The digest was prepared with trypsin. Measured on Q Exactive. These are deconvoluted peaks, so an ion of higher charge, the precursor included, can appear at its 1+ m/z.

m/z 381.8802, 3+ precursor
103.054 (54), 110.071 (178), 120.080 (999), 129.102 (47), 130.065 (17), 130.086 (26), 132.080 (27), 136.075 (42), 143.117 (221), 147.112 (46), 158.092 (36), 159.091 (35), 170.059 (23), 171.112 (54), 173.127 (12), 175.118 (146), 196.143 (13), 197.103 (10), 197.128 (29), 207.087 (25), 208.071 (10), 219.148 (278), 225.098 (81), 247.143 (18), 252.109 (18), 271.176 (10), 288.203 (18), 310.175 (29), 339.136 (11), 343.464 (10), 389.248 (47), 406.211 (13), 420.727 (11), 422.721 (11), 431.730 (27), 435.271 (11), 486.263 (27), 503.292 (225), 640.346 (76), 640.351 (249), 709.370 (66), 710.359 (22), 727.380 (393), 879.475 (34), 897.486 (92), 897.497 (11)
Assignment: FVGLSHNTLR
Reliability: 99%
Other possibilities: none in contention
Modifications: none
Elemental formula: C51H82N16O14
Precursor error: -0.8 ppm
Intensity explained: 84%
Bonds covered: 7 of 9
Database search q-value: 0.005
Measured neutral mass: 1142.619 Da
Residues the ladder does not order: F1-V2, G3-L4
Peak labels: 110.071: immonium H | 120.080: immonium F | 143.117: int GL-CO | 158.092: y1-NH3 | 171.112: int GL | 175.118: y1 | 197.103: int SH-CO | 207.087: int SH-H2O | 219.148: a2 | 225.098: int SH | 247.143: b2 | 252.109: int HN | 271.176: y2-NH3 | 288.203: y2 | 389.248: y3 | 503.292: y4 | 640.351: y5 | 709.370: y6-H2O | 710.359: y6-NH3 | 727.380: y6 | 879.475: y8-H2O | 897.486: y8